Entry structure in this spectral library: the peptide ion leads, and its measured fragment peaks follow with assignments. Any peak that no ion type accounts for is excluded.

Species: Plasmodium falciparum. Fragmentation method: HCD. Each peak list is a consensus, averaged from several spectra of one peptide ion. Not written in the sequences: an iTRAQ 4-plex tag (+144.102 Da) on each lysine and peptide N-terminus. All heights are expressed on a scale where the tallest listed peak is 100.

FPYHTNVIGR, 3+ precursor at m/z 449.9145
<peaks>
110.072(100) imm H
136.077(22) imm Y
145.109(41) cleaved tag
158.093(8) y(1)-NH3
175.120(21) y(1)
186.125(5) int. NV-CO
214.120(6) int. NV
215.115(8) y(2)-NH3
216.100(11) int. TN
232.142(13) y(2)
264.185(5) a(1)
292.180(18) b(1)
301.132(4) int. YH
315.169(6) int. TNV
328.201(5) y(3)-NH3
345.183(6) b(4) 2+
345.227(17) y(3)
386.702(5) b(5)-H2O 2+
389.723(9) y(7)-H2O 2+
443.915(4) precursor-H2O 3+
444.296(10) y(4)
524.303(8) a(3)
552.299(19) b(3)
558.341(13) y(5)
659.389(13) y(6)
</peaks>
Assignment confidence: high